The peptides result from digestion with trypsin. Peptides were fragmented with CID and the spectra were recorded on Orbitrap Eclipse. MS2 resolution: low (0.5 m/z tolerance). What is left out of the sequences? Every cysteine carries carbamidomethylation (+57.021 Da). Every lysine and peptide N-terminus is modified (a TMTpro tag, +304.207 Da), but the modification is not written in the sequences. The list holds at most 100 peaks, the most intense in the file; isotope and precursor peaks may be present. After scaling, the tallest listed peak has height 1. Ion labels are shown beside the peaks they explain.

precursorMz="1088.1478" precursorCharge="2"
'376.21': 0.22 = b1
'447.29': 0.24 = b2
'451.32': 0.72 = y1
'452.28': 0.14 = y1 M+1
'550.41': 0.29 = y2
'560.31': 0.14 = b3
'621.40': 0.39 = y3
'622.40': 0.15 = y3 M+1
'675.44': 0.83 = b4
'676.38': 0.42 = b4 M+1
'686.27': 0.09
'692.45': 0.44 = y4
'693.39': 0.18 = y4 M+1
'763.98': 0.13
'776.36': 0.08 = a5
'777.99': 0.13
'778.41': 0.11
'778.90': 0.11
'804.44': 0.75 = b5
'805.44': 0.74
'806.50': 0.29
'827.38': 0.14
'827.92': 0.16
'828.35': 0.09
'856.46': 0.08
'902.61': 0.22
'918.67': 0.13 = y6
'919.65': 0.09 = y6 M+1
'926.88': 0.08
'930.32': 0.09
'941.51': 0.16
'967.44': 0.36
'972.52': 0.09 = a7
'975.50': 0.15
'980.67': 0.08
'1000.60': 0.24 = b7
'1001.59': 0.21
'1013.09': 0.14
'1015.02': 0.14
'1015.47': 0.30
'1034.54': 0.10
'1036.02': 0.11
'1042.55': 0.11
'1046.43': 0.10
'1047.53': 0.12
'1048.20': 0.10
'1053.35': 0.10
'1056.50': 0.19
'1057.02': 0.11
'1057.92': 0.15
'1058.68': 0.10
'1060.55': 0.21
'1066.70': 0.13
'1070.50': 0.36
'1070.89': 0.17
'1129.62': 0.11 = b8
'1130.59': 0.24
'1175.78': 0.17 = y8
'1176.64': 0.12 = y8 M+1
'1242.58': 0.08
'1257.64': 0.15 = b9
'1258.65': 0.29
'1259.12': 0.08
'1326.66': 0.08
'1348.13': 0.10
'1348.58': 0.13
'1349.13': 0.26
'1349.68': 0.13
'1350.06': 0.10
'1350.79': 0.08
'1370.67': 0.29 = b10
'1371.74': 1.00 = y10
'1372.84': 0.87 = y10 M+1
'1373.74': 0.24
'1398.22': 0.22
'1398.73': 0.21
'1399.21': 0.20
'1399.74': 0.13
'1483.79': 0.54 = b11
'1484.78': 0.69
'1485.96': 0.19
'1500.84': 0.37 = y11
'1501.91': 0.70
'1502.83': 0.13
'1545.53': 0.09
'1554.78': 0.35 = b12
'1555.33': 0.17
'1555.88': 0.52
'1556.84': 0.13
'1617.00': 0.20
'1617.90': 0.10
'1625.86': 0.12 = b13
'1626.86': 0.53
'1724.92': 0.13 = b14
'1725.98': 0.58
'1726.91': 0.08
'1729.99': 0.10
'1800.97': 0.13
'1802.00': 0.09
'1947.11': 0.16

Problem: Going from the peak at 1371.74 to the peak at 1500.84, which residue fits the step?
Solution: The match is glutamate (E): gap 129.10, residue mass 129.04.

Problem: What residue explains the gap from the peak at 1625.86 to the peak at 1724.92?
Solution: Delta = 99.06; match: valine (V) (residue mass 99.07).

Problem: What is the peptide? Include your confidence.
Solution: AALDEPVEQIIAAVK
Confidence: high
Next best: n/a

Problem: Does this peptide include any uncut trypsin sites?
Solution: Count: 0.

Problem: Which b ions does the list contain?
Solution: b1, b2, b3, b4, b5, b7, b8, b9, b10, b11, b12, b13 and b14.

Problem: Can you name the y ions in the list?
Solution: y1, y2, y3, y4, y6, y8, y10 and y11.